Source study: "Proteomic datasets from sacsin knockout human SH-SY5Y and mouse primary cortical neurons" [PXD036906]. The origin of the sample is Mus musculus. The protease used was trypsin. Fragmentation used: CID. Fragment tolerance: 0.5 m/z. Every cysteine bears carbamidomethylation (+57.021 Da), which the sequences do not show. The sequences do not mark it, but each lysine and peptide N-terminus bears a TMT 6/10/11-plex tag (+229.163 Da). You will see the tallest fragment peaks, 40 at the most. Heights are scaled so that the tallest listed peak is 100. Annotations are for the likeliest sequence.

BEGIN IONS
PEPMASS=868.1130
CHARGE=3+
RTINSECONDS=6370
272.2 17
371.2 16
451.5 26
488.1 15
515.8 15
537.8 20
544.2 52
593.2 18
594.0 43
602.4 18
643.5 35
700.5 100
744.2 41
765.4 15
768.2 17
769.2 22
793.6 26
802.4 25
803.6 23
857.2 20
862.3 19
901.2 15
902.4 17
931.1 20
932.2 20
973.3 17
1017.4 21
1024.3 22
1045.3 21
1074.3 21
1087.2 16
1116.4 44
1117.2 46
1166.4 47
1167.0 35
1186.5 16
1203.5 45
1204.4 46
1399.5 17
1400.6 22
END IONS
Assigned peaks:
272.2: y2 +PR
371.2: y3 +V
1017.4: y8
602.4: y9^2 +W
488.1: b6^2
1074.3: b7 +V
537.8: b7^2
793.6: b11^2
1116.4: b16^2
1166.4: b17^2 +V
700.5: y11^2 or b10^2
1186.5: y9-NH3 or b8-NH3
1203.5: y9 or b8
1399.5: b10 or y11
Putative peptide: MDEQELVEPVWCPYLLVPR [90%]
Modified residues: only the fixed ones
Calculated mass: 2601.3174 Da
Intensity explained: 39%
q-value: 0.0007
Source protein: WD repeat-containing protein 11 (Wdr11, Q8K1X1)
Position in protein: 831-849
Precursor neutral mass: 2601.317 Da
Residues the ladder does not order: M1-L6, E8-V10, C12-L16, P18-R19